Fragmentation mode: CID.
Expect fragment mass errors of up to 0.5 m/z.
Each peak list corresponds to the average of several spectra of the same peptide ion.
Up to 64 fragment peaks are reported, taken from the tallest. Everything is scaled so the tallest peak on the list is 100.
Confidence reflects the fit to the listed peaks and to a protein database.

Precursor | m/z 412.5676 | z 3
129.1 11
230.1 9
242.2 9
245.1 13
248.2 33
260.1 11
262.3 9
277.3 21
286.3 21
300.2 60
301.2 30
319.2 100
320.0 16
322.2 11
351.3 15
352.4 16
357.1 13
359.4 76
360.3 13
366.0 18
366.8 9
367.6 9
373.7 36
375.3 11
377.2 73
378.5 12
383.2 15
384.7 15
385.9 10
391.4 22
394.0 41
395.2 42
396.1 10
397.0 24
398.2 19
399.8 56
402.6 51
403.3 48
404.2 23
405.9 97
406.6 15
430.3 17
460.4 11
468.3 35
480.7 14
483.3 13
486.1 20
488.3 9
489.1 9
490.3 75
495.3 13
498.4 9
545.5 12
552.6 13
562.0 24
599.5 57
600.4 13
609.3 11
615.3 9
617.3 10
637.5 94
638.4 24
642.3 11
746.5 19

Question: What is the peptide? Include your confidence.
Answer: LKDLEFLETK
Est. probability: 99%

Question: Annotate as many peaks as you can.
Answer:
* 129.1 = y1-H2O+
* 242.2 = b2+
* 248.2 = y2+
* 300.2 = b5++
* 319.2 = y5++
* 373.7 = b6++
* 377.2 = y3+
* 430.3 = b7++
* 490.3 = y4+
* 545.5 = b9++
* 562.0 = y9++
* 599.5 = b5+
* 600.4 = b5+ M+1
* 637.5 = y5+
* 638.4 = y5+ M+1
* 746.5 = b6+

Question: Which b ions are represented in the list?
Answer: b2, b5, b6, b7 and b9.

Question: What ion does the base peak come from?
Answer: m/z 319.2 is labelled y5++, which refers to the last 5 residues (FLETK), charge 2+.

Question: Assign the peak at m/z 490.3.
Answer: The ion observed at m/z 490.3 is y4+. It represents the last 4 residues (LETK), charge 1+.

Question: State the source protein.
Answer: Protein peg1 (peg1, O42874), residues 1387 to 1396.